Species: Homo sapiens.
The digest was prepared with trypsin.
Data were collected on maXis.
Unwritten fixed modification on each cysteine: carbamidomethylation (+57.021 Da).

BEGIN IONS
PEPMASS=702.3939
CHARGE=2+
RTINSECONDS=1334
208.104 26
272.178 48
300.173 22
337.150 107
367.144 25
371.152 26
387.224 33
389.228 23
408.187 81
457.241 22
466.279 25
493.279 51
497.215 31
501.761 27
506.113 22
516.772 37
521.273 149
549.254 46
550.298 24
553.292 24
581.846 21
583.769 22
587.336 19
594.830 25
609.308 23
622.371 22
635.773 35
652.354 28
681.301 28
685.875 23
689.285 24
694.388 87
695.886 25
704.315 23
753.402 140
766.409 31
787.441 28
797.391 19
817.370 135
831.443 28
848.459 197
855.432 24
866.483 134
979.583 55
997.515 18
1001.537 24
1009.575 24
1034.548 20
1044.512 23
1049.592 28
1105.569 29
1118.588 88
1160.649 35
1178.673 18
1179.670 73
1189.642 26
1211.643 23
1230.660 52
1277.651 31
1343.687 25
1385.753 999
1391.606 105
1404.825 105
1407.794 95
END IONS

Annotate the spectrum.
208.104 -> b2-18 | 337.150 -> b3-17 | 408.187 -> b4-17 | 466.279 -> y3 | 521.273 -> b5-17 | 652.354 -> y4 | 753.402 -> y5 | 866.483 -> y6 | 979.583 -> y7 | 1160.649 -> y9-18 | 1178.673 -> y9 | 1211.643 -> b10-18

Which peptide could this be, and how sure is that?
QPQAIITWYKR, high

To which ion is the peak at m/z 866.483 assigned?
At m/z 866.483: y6, corresponding to the last 6 residues (ITWYKR), charge 1+.

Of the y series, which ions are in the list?
y3, y4, y5, y6, y7 and y9.